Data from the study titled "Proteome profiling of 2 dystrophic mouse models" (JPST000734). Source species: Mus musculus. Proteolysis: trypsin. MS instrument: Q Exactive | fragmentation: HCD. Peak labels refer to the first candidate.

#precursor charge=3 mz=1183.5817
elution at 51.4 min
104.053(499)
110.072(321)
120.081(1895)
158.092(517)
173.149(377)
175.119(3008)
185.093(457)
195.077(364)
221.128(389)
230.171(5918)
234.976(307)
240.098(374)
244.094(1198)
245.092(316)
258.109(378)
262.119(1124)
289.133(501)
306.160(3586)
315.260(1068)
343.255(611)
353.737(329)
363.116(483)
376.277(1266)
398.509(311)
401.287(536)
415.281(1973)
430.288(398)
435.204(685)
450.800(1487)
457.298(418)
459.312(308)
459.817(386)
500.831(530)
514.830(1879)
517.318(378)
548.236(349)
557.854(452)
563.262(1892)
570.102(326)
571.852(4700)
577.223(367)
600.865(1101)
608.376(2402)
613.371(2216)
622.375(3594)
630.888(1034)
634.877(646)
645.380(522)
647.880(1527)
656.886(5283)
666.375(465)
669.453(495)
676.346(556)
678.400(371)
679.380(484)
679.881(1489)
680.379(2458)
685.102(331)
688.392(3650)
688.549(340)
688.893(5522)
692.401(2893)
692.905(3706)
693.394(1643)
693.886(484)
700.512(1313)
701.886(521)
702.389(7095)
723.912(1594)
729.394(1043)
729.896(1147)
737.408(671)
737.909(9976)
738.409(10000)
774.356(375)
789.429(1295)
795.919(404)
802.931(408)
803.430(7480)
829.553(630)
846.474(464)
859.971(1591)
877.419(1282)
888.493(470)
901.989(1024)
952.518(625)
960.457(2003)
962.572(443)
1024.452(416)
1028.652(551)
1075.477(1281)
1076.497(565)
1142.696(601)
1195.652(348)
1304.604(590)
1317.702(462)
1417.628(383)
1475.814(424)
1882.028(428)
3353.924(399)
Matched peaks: b9 2+ isotope at 738.409, b9 2+ at 737.909, b10 2+ at 803.430, b8 2+ at 702.389, tag ion at 230.171, b6 2+ at 571.852, b7 2+ at 622.375, y2 at 306.160, y1 at 175.119, b7-H2O 2+ at 613.371, y8-CH4SO at 960.457, b3 2+ at 415.281, immonium F at 120.081, y4 at 563.262, b5 2+ at 514.830, b11 2+ at 859.971, b4 2+ at 450.800, b2 at 700.512, y7 at 877.419, internal-NE at 244.094, b9-NH3 2+ isotope at 729.896, internal-FN at 262.119, a1 at 315.260, b9-NH3 2+ at 729.394, b12-NH3 2+ at 901.989, y3 at 435.204, b3 at 829.553, b1 at 343.255, b6 at 1142.696, y5 at 676.346, b5 at 1028.652, y1-NH3 at 158.092, y2-NH3 at 289.133, immonium M at 104.053, internal-C[+57.0215]AM at 363.116, y8 at 1024.452, internal-QE at 258.109, internal-QE-H2O at 240.098
Candidate: [+229.1629]-LK[+229.1629]EAQNTC[+57.0215]AMLTTFNEVDM[+15.9949]SNIQEMR (99%)
PTMs: a TMT 6/10/11-plex tag on the N-terminus, a TMT 6/10/11-plex tag on K2, carbamidomethylation on C8 and oxidation on M19; Chemical formula: C142[13C]8H248N38[15N]2O50S4; Mass error: +1.3 ppm; Bond coverage: 18 of 25; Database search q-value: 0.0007; Protein match: Dihydrolipoyllysine-residue succinyltransferase component of 2-oxoglutarate dehydrogenase complex, mitochondrial (Dlst, Q9D2G2); Organism: Mus musculus; Observed mass: 3547.723 Da